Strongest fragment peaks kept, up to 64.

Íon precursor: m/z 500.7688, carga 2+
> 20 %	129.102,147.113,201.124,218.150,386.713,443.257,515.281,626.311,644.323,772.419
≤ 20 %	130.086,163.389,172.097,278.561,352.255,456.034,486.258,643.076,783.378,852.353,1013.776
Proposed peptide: DLKEPAEAK 99%
PTMs: none
Formula: C43H73N11O16
Intensity explained: 86%
Bond coverage: 6 of 8
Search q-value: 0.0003
From protein: Phosphomannomutase/phosphoglucomutase (CPZ25_015440, A0A4P9CDA5)
Location: 390-398
Taxon: Eubacterium maltosivorans
Observed mass: 999.523 Da
What each peak is: y1 +K 147.113, y2 +A 218.150, y5 +PAE 515.281, y6 +E 644.323, y7 +K 772.419, y7++ 386.713, y8++ +L 443.257, b4 486.258, b7 +PAE 783.378, y1-H2O 129.102, y1-NH3 130.086, y6-H2O 626.311, a2 201.124

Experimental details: The origin of the sample is Eubacterium maltosivorans. Conditions of this sample: material: cells; medium: basal medium with 2.5 g/L peptone and 2.5 g/L yeast extract; treatment: carnitine; dose: 20 mM; time: late exponential phase. Digest: trypsin. Which instrument and fragmentation? Orbitrap Exploris 480 and HCD.